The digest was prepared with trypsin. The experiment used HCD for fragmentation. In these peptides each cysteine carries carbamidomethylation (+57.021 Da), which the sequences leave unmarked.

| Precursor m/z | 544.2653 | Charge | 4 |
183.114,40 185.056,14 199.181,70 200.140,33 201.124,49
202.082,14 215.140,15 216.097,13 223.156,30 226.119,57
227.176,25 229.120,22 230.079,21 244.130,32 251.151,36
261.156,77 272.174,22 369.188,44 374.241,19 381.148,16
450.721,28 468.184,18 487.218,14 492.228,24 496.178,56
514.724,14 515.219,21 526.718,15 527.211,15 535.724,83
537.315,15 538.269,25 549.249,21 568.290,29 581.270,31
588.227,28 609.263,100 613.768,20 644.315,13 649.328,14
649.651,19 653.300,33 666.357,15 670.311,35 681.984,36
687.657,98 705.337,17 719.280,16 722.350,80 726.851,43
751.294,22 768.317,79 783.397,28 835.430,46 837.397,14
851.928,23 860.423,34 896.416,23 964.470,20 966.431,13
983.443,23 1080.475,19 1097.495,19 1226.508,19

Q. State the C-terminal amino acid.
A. K = lysine.

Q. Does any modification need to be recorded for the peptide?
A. None to report.

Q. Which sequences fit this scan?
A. LDNEHIIIENSKDDNYNK - very high

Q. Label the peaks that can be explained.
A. 199.18: int II-CO, 201.12: a2, 202.08: int NS, 223.16: int HI-CO, 227.18: int II, 229.12: b2, 230.08: int DN, 244.13: y2-NH3, 251.15: int HI, 261.16: y2, 492.23: y8++, 496.18: int DNEH, 538.27: y4, 549.25: y9++, 568.29: y14+++, 581.27: a5, 609.26: b5, 613.77: y10++, 653.30: y5, 670.31: y11++, 687.66: y17+++, 722.35: b6, 726.85: y12++, 751.29: y6-NH3, 768.32: y6, 783.40: y13++, 835.43: b7, 851.93: y14++, 896.42: y7, 964.47: y16-H2O++, 966.43: y8-NH3, 983.44: y8, 1080.48: y9-NH3, 1097.50: y9

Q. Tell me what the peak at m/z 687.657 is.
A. You are looking at y17+++ at m/z 687.657, which corresponds to the last 17 residues (DNEHIIIENSKDDNYNK), charge 3+.

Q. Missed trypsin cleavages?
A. 1 skipped, after K12.

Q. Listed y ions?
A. y2, y4, y5, y6, y7, y8, y9, y10, y11, y12, y13, y14 and y17.